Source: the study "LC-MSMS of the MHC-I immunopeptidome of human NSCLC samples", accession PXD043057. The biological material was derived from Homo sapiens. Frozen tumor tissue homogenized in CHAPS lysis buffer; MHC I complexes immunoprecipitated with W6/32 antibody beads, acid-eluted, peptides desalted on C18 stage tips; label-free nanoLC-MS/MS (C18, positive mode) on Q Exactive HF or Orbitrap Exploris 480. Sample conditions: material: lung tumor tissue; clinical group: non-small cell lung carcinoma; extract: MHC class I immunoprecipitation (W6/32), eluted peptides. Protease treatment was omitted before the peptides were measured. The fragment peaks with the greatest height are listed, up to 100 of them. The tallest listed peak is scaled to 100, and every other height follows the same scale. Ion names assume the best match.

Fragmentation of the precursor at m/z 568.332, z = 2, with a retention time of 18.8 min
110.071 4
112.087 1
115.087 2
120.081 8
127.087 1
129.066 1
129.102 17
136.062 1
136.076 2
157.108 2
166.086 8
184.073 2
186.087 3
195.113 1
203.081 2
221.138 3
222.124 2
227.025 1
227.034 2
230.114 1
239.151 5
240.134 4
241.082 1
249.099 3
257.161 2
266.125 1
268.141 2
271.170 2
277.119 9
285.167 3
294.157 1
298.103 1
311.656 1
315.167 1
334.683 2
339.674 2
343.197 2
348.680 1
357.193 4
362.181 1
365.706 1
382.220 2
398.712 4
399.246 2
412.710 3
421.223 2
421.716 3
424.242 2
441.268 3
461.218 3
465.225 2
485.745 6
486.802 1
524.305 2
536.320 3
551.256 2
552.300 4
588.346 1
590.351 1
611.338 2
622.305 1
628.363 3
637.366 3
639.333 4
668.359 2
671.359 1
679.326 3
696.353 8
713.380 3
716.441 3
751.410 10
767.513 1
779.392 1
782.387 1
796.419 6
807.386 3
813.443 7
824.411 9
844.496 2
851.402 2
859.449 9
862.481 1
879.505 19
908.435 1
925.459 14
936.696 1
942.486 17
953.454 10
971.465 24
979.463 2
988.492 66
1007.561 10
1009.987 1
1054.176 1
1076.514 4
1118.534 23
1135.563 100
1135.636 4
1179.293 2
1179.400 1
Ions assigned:
536.32 → y4+
637.37 → y5+ +T
751.41 → y6+ +N
879.51 → y7+ +K
1007.56 → y8+ +Q
257.16 → b2+ +KQ
862.48 → y7-NH3+
239.15 → b2-H2O+
240.13 → b2-NH3+
112.09 → imm(R-NH3)
136.08 → imm(Y)
Best match: KQKNTVVRY
Reliability: strong, 90%
PTMs: none
Formula: C50H86N16O14
Calculated monoisotopic mass: 1134.6509 Da
Bonds covered: 5 of 8
Taxon: Homo sapiens
Neutral mass: 1134.649 Da
Residues whose order the peaks leave open: V6-Y9